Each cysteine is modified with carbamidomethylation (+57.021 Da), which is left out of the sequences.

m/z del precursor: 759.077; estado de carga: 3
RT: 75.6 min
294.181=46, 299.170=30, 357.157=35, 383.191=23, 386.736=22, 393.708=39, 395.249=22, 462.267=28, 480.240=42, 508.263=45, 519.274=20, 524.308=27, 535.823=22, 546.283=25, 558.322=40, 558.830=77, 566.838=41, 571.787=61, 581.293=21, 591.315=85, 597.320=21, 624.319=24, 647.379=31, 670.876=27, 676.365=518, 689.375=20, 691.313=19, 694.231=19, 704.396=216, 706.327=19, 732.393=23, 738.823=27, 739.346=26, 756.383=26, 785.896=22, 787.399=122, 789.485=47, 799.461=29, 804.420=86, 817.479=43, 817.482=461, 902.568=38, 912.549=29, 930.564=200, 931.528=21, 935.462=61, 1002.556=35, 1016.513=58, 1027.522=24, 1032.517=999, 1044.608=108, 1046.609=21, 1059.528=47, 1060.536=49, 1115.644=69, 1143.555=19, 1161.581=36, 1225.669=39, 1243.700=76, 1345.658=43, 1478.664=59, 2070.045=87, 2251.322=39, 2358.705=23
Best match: LGKYELLINAQPMQPVADFK, probability 99%
PTMs: none
Calculated monoisotopic mass: 2274.2082 Da
Cleavages seen: 13 of 19
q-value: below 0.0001
Residues whose order the peaks leave open: L1-Y4, P15-V16, A17-D18, F19-K20
Ions assigned: y(2)+ (294.181); y(4)+ (480.240); y(6)+ (676.365); y(7)+ (804.420); y(8)+ (935.462); y(9)+ (1032.517); y(12)+ (1345.658); b(4)+ (462.267); b(5)+ (591.315); b(6)+ (704.396); b(7)+ (817.482); b(8)+ (930.564); b(9)+ (1044.608); b(10)+ (1115.644); b(10)++ (558.322); b(11)+ (1243.700); b(12)++ (670.876); y(7)-NH3+ (787.399); y(7)-H2O++ (393.708); y(10)-NH3+ (1143.555); y(10)-H2O++ (571.787); b(7)-H2O+ (799.461); b(8)-H2O+ (912.549); a(7)+ (789.485); a(8)+ (902.568); internal INA (299.170); internal QPM (357.157); internal PVAD (383.191); internal PMQPVA (624.319)

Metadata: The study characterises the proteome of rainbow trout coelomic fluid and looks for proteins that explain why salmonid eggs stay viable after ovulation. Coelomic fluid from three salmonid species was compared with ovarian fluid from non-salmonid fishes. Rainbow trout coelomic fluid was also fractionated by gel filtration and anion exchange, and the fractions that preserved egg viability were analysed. The peptides come from proteins digested with trypsin. Measured on timsTOF Pro.